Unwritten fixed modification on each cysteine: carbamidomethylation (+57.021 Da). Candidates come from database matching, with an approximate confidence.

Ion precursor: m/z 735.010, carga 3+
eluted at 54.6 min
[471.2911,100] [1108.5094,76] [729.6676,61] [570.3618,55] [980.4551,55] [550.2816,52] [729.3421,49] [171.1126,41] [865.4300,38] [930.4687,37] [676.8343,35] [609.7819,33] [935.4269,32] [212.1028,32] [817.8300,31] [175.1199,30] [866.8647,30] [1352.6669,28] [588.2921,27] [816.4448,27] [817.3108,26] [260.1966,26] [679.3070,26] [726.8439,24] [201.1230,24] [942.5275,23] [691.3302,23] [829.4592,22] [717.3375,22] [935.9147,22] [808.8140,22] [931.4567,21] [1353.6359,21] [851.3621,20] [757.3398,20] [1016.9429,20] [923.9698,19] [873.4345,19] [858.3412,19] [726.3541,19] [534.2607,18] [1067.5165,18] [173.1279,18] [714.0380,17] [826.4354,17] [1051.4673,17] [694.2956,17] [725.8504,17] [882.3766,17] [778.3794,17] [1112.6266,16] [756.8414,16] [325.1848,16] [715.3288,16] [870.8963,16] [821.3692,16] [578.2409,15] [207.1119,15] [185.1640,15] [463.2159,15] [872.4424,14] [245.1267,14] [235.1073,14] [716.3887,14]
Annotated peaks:
ion	m/z
y2+	260.1966
y4+	471.2911
y5+	570.3618
y8+	930.4687
y9+	1067.5165
y9++	534.2607
y12+	1352.6669
y12++	676.8343
y13++	756.8414
y15++	870.8963
y16++	935.4269
y17++	1016.9429
b1+	171.1126
b3+	463.2159
b4+	578.2409
b5+	691.3302
b6+	851.3621
b11++	694.2956
b14++	866.8647
b13-NH3++	808.8140
b14-NH3++	858.3412
precursor-NH3+++	729.3421
internal PNI	325.1848
y13++ isotope	757.3398
Potential peptides:
- [Acetyl]-KYEDICPSTHNMDVPNIK	probable, 90%
Formula: C94H147N25O32S2
Cleavages seen: 12 of 17
Neutral mass: 2202.008 Da
Order taken from the database: P7-T9, M12-D13, P15-N16, I17-K18

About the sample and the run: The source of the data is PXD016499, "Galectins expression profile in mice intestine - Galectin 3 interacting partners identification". The sample was taken from Mus musculus. Experimental condition: strain: C57BL/6; material: jejunum enterocytes. Enzyme used for proteolysis: trypsin. Fragment ions were generated by HCD.